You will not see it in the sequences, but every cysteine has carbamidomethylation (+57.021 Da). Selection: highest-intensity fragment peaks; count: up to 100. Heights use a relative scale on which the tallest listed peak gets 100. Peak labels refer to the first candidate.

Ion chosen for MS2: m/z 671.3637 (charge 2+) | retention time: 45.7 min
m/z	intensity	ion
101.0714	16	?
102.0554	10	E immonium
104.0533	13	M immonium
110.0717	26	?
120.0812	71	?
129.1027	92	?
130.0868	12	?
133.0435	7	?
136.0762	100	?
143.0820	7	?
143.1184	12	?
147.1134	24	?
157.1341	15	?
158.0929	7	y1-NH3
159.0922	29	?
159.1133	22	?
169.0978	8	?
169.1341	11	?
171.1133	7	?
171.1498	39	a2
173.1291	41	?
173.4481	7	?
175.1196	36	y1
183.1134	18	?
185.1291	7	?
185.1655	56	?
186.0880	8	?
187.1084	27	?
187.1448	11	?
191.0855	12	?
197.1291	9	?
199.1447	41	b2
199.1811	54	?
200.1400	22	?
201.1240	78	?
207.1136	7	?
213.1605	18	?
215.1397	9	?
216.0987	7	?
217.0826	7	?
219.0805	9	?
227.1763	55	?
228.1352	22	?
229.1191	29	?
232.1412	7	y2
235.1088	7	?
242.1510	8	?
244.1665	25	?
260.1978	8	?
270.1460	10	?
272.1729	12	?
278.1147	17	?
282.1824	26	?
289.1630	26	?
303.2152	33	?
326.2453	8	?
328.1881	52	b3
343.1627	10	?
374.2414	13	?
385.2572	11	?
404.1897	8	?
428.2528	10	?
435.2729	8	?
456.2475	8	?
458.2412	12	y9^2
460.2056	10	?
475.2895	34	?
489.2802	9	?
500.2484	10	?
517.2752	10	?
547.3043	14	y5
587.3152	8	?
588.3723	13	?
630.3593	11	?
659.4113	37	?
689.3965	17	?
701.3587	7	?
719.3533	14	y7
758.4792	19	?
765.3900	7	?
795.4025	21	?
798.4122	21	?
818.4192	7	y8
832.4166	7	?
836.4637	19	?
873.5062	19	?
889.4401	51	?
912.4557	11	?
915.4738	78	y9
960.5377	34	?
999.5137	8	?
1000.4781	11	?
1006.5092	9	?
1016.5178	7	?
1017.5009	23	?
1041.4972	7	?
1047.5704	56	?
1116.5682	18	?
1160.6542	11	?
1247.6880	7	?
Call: VVEVPVGDAMIGR 0.50; else VVEVPVGDAMLGR 0.50
I/L variants: identical fragment masses.

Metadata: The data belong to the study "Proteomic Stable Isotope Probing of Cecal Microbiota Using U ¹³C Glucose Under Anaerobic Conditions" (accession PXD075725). The sample: organism: mouse cecal microbiota; treatment: 100% U-13C glucose labelling; medium: deoxygenated M9 medium with 0.3 g/L sodium thioglycolate; setting: anaerobic incubation. The proteins underwent trypsin digestion. Instrument and fragmentation method: Orbitrap Fusion Lumos, HCD.